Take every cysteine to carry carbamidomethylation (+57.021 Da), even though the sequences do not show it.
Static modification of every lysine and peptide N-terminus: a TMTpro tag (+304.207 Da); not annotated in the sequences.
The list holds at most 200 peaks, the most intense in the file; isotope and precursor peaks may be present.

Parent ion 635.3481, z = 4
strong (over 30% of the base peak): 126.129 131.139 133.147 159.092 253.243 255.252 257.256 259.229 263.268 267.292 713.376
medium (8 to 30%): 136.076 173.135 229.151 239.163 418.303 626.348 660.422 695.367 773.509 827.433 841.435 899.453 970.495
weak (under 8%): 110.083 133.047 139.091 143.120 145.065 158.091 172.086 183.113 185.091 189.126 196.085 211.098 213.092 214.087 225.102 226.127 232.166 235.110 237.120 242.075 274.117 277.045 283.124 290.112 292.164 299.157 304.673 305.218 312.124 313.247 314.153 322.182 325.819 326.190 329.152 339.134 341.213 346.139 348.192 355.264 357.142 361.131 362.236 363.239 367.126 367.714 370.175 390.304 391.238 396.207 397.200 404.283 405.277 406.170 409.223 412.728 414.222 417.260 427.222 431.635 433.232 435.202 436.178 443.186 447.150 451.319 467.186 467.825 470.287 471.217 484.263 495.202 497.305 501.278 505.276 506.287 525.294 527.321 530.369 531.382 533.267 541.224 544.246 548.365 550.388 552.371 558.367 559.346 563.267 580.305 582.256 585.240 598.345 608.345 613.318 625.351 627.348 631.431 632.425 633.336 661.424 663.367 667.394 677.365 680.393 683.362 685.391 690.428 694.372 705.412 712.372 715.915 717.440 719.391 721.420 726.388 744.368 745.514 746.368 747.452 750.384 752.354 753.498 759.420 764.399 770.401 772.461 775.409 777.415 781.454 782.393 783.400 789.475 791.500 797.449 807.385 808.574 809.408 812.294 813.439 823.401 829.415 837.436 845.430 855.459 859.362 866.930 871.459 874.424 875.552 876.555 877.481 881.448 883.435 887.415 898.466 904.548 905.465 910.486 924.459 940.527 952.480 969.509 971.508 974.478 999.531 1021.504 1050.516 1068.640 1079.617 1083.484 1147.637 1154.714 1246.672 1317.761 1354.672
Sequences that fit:
#1 IIELMPDGSPQIICDTK: probable, 90%
Formula: C99[13C]14H190N22[15N]4O34S2
Calculated mass: 2537.3730 Da
Explained intensity: 21%
Cleavages seen: 11 of 16
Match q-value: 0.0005
Neutral mass: 2537.363 Da
Matched peaks:
reporter ion: 133.147
reporter ion: 131.139
reporter ion: 126.129
b3: 660.422
b4: 773.509
b1: 418.303
y4: 827.433
b2: 531.382
y3: 667.394
y1: 451.319
b5: 904.548
y5: 940.527
y2: 552.371
a1: 390.304
b3 isotope: 661.424
y4-H2O: 809.408
a3: 632.425
a4: 745.514
y9 2+: 683.362
y13-H2O 2+: 874.424
y4 2+: 414.222
a5: 876.555
y13 2+: 883.435

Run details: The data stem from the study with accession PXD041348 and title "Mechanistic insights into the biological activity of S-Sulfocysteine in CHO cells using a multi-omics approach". Species: Cricetulus griseus. Recorded for this sample: run type: fraction series; strain: CHO-K1 GS; material: cells; extract: tryptic peptides, high pH reversed-phase fraction; fraction: fraction 3. Cleaved with trypsin. Acquisition instrument: timsTOF Pro.